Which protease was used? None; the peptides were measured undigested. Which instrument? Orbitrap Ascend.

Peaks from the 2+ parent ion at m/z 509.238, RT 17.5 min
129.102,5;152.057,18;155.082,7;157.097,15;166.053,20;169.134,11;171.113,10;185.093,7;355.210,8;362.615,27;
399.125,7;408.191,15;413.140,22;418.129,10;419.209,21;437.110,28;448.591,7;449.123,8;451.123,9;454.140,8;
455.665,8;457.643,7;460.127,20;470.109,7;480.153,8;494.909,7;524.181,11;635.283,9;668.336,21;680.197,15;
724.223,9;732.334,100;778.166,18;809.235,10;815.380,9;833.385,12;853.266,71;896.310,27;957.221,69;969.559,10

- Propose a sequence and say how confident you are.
  1. SPTPSEPRM[Oxidation]	99%

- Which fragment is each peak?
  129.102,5 [n/a];152.057,18 [n/a];155.082,7 [n/a];157.097,15 [a2];166.053,20 [y1];169.134,11 [n/a];171.113,10 [n/a];185.093,7 [b2];355.210,8 [y3-CH4SO];362.615,27 [n/a];
399.125,7 [n/a];408.191,15 [y7-H2O++];413.140,22 [n/a];418.129,10 [n/a];419.209,21 [y3];437.110,28 [n/a];448.591,7 [n/a];449.123,8 [n/a];451.123,9 [n/a];454.140,8 [n/a];
455.665,8 [n/a];457.643,7 [n/a];460.127,20 [n/a];470.109,7 [n/a];480.153,8 [n/a];494.909,7 [n/a];524.181,11 [n/a];635.283,9 [y5];668.336,21 [y6-CH4SO];680.197,15 [n/a];
724.223,9 [n/a];732.334,100 [y6];778.166,18 [n/a];809.235,10 [n/a];815.380,9 [y7-H2O];833.385,12 [y7];853.266,71 [n/a];896.310,27 [n/a];957.221,69 [n/a];969.559,10 [n/a]